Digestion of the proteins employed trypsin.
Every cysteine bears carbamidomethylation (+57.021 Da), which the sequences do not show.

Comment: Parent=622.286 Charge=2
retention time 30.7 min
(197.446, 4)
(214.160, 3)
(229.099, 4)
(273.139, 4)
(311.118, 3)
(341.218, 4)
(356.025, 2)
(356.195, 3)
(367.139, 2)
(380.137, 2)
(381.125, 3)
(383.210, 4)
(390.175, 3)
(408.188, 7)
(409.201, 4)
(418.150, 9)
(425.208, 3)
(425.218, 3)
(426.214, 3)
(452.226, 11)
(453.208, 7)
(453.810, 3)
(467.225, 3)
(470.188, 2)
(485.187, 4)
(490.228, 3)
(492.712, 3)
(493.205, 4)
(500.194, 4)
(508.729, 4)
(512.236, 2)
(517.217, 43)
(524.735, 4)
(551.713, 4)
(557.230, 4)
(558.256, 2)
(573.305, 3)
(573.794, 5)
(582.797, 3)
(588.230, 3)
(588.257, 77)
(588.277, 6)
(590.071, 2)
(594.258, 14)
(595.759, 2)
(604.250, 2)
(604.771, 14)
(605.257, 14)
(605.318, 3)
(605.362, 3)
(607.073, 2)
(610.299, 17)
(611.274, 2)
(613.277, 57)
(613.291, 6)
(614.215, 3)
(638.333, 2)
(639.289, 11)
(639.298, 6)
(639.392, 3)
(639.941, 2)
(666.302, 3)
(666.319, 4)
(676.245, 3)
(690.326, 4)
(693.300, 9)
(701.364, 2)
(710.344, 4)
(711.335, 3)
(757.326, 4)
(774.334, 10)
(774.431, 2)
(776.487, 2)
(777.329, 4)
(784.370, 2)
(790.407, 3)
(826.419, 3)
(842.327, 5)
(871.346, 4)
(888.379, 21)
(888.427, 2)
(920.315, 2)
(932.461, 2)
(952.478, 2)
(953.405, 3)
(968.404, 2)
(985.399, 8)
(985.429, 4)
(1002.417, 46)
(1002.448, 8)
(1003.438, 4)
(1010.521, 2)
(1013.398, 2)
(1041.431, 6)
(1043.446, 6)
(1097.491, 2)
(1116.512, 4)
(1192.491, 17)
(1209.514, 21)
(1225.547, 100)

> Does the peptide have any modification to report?
Yes, this peptide has phosphorylation on Y8.

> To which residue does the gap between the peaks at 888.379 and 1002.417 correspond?
Peak-to-peak difference 114.038; matches asparagine (N), residue mass 114.043.

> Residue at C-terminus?
R, that is, arginine.

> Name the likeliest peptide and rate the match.
* QLNNWAVY(ph)R (very strong, 99%)

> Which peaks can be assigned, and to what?
m/z 418.150: y2
m/z 517.217: y3
m/z 588.257: y4
m/z 774.334: y5
m/z 888.379: y6
m/z 1002.417: y7
m/z 558.256: y8++
m/z 356.195: b3
m/z 826.419: b7
m/z 500.194: y3-NH3
m/z 871.346: y6-NH3
m/z 985.399: y7-NH3
m/z 493.205: y7-NH3++
m/z 452.226: b4-H2O
m/z 453.208: b4-NH3
m/z 639.289: b5-NH3
m/z 613.277: parent-H2O++

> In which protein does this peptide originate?
Structural maintenance of chromosomes flexible hinge domain-containing protein 1 (SMCHD1, A6NHR9), residues 193 to 201.

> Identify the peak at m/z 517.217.
At m/z 517.217 the ion is y3, which denotes the last 3 residues (VYR), charge 1+.